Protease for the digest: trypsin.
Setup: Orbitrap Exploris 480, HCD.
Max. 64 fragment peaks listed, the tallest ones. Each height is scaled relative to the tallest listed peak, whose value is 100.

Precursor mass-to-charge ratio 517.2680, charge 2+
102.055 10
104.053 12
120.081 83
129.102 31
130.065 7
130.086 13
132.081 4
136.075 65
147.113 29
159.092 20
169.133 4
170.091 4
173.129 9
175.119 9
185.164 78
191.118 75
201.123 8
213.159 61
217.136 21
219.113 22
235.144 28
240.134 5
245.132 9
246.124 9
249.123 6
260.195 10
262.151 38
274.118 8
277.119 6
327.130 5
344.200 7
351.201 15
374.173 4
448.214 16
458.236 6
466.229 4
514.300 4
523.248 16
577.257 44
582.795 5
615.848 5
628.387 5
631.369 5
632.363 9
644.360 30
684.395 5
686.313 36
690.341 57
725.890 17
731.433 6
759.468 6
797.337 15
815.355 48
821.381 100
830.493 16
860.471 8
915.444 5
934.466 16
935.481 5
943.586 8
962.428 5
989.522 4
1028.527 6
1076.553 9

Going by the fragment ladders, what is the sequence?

For the precursor at m/z 517.2680 in charge state 2+, the neutral mass is 1032.521 Da.

Reading the y ions from the C-terminus, with water plus a proton (19.018) as the start:
y1 175.119: +156.101 = R
y2 262.151: +87.032 = S
y ion 448.214: +186.063 = a gap (could be W, or A + D, or E + G, in either order)
y ion 577.257: +129.043 = E
y ion 690.341: +113.084 = L/I
y ion 821.381: +131.040 = M
y ion 934.466: +113.085 = L/I
Step from the last y ion to MH+: 99.06 = V

b ladder (N-terminus first), start = proton (1.007):
b2 213.159: +212.152 = a gap (could be L/I + V, in either order)
b3 344.200: +131.041 = M

What the steps support is VLMLE[186.063 Da]SR; they leave the rest open. Mass does not tell L from I, so L stands for either.

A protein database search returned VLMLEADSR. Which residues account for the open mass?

186.063: AD, 186.064 by calculation
Its calculated mass is 1032.527 Da, and the precursor gives 1032.521.

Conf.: 0.99
Fragment annotation: y1 175.119, y2 262.151, y4 448.214, y5 577.257, y6 690.341, y7 821.381, y8 934.466, b2 213.159, b3 344.200, a2 185.164, int MLE 374.173, Imm-E 102.055, Imm-M 104.053
Probably co-isolated: AFEYGDGFK/2 at m/z 517.23, with y1 147.113, b2 219.113, y3 351.201, y4 466.229, y5 523.248, y6 686.313, y7 815.355, y8 962.428